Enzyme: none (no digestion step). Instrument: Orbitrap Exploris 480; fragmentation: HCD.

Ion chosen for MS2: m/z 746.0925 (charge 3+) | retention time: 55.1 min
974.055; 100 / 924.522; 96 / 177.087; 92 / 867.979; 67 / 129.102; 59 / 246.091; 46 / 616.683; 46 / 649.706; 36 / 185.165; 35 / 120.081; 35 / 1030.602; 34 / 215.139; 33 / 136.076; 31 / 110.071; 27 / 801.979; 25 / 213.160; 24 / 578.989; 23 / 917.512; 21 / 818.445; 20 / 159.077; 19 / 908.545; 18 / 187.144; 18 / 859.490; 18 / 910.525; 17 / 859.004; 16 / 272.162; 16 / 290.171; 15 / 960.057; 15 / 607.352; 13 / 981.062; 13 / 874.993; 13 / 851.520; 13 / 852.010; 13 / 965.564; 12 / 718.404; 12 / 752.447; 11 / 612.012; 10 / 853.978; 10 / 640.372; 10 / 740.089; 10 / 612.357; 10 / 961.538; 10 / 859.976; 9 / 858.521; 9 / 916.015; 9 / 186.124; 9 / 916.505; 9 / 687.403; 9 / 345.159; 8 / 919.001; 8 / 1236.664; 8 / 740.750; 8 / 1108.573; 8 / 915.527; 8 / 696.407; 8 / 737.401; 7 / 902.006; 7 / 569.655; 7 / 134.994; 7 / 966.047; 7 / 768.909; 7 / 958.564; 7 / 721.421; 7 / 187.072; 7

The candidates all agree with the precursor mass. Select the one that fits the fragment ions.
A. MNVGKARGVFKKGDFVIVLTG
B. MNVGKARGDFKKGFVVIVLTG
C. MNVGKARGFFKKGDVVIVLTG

Candidate C. Matching b and y ions: 10 for A, 10 for B and 12 for C.

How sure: near certain
Assigned peaks: 120.08 imm(F); 159.08 y2-H2O; 177.09 y2; 185.17 internal-VI-CO; 186.12 internal-GK; 187.14 internal-LT-CO; 213.16 internal-VI; 215.14 internal-LT; 246.09 b2; 272.16 y3-H2O; 290.17 y3; 345.16 b3; 740.09 prec-H2O 3+; 768.91 b14 2+; 818.45 b15 2+; 867.98 b16 2+; 916.02 b17-NH3 2+; 924.52 b17 2+; 974.06 b18 2+; 1030.60 b19 2+; 1108.57 b10; 1236.66 b11